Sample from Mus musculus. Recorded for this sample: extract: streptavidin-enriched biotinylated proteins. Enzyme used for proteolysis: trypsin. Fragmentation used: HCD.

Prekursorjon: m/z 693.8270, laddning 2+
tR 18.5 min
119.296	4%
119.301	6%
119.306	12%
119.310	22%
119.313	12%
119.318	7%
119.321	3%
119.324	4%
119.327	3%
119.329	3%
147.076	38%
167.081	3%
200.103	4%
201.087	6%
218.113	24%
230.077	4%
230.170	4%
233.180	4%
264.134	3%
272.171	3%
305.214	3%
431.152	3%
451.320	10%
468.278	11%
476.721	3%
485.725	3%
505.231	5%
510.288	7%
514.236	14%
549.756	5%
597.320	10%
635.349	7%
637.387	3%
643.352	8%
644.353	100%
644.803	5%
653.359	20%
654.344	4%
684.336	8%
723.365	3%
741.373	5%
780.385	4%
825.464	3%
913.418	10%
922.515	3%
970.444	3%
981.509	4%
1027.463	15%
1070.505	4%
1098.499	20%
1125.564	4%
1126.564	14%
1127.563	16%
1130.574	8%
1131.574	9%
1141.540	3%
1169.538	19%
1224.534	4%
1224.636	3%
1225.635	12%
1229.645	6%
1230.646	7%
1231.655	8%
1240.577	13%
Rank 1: [TMTpro]-YEGSGDGGAAAQ
How sure: 99%
Other candidates: none in contention
Modified residues: a TMTpro tag on the N-terminus; Calculated mass: 1385.6384 Da; Mass error: +0.8 ppm; Share of listed intensity explained: 34%; Backbone bonds with an ion: 10 of 11; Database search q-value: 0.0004; Species: Mus musculus; Order not fixed by the main ion series: G5-D6
Fragment assignments: 147.076 = y1 | 218.113 = y2 | 1098.499 = b9 | 1169.538 = b10 | 1027.463 = b8 | 1240.577 = b11 | 468.278 = b1 | 913.418 = b6 | 597.320 = b2 | 201.087 = y2-NH3 | 741.373 = b4 | 200.103 = y2-H2O | 230.077 = internal-GDG | 654.344 = b3 | 780.385 = b5-H2O | 1070.505 = a9 | 970.444 = b7 | 723.365 = b4-H2O | 1141.540 = a10 | 305.214 = cleaved tag